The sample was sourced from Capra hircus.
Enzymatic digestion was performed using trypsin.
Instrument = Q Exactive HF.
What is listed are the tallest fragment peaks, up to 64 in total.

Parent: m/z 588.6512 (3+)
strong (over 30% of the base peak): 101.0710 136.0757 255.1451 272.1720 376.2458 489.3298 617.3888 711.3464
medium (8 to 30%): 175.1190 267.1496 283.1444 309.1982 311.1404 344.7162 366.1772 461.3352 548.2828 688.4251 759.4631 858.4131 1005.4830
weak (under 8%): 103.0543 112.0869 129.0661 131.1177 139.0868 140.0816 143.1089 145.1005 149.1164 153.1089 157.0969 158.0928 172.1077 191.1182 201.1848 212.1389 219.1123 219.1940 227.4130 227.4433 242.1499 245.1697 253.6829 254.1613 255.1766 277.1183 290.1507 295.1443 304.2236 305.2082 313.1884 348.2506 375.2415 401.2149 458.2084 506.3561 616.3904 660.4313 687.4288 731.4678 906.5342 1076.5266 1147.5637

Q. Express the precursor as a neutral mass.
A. M = (m/z − 1.00728) × 3 = 1762.932 Da.

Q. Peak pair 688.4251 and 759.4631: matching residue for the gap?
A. Gap of 71.0380 observed, consistent with residue mass 71.0371 for alanine (A).

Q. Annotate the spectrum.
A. y1 = 175.1190, y2 = 272.1720, y3 = 401.2149, y4 = 548.2828, y5 = 711.3464, y6 = 858.4131, y7 = 1005.4830, y8 = 1076.5266, y9 = 1147.5637, b1 = 376.2458, b2 = 489.3298, b3 = 617.3888, b4 = 688.4251, b5 = 759.4631, b6 = 906.5342, y1-NH3 = 158.0928, y2-H2O = 254.1613, y2-NH3 = 255.1451, a1 = 348.2506, a2 = 461.3352, a4 = 660.4313, a5 = 731.4678, AF-CO internal = 191.1182, AF internal = 219.1123, IQ internal = 242.1499, FF-CO internal = 267.1496, FE internal = 277.1183, FY-CO internal = 283.1444, AAF internal = 290.1507, FF internal = 295.1443, FY internal = 311.1404, IQA internal = 313.1884, FFY internal = 458.2084, immonium Q = 101.0710, immonium R-NH3 = 112.0869, immonium Y = 136.0757

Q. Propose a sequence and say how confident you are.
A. (itraq8)-AIQAAFFYFEPR - 99%

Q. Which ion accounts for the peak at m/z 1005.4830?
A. Assignment for m/z 1005.4830: y7, i.e. the last 7 residues (FFYFEPR), charge 1+.

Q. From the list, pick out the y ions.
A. y1, y2, y3, y4, y5, y6, y7, y8 and y9.

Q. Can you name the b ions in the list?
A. b1, b2, b3, b4, b5 and b6.

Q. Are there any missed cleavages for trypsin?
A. No site was missed.